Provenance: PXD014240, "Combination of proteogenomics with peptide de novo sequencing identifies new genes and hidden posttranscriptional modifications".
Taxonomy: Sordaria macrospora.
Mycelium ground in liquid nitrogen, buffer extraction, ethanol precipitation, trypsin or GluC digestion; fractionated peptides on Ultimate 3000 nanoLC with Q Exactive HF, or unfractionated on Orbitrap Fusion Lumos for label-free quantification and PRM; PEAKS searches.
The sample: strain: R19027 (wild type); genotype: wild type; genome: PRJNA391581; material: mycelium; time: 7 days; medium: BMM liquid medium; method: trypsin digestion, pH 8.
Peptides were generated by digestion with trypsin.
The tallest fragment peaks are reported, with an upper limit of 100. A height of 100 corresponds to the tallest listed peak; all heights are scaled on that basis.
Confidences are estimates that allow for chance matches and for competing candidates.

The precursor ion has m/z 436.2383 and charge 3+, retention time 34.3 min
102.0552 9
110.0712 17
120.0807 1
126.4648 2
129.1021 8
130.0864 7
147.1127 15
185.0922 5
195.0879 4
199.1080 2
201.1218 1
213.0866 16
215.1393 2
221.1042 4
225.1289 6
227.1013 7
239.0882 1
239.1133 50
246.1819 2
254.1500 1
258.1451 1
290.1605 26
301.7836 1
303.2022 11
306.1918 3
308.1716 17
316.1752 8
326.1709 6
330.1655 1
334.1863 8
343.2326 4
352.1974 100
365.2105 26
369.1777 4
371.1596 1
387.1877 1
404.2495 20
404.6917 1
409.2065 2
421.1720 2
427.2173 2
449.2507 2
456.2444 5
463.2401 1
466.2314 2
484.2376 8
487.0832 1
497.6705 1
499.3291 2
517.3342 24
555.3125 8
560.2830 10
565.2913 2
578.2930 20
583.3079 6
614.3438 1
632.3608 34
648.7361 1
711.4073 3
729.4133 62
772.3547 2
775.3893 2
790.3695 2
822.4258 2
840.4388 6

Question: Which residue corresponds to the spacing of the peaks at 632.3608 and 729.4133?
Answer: Here the gap is 97.0525, a match for proline (P) with its residue mass of 97.0528.

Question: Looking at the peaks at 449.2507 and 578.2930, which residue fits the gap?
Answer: Peak-to-peak difference 129.0423; matches glutamate (E), residue mass 129.0426.

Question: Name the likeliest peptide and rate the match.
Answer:
#1 HTLPEPDLTGVK (0.99)

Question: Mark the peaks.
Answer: 102.0552 E immonium, 110.0712 H immonium, 129.1021 y1-H2O, 130.0864 y1-NH3, 147.1127 y1, 185.0922 int. PD-CO, 199.1080 int. PE-CO, 213.0866 int. PD, 215.1393 int. TL, 221.1042 b2-H2O, 225.1289 b4^2+, 227.1013 int. PE, 239.1133 b2, 246.1819 y2, 258.1451 int. TGV, 303.2022 y3, 308.1716 y6-NH3^2+, 326.1709 int. PDL, 330.1655 int. DLT, 334.1863 b3-H2O, 352.1974 b3, 365.2105 y7^2+, 387.1877 int. DLTG, 404.2495 y4, 427.2173 int. PDLT, 449.2507 b4, 484.2376 int. PDLTG, 517.3342 y5, 560.2830 b5-H2O, 578.2930 b5, 583.3079 int. PDLTGV, 632.3608 y6, 711.4073 y7-H2O, 729.4133 y7, 772.3547 b7-H2O, 790.3695 b7, 840.4388 y8-H2O

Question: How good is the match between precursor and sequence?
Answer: Since the calculated m/z is 436.2382, the error works out to +0.2 ppm.

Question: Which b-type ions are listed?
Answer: b2, b3, b4, b5 and b7.

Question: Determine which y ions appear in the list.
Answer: y1, y2, y3, y4, y5, y6 and y7.

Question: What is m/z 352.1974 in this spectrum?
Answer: m/z 352.1974 is labelled b3, which refers to the first 3 residues (HTL), charge 1+.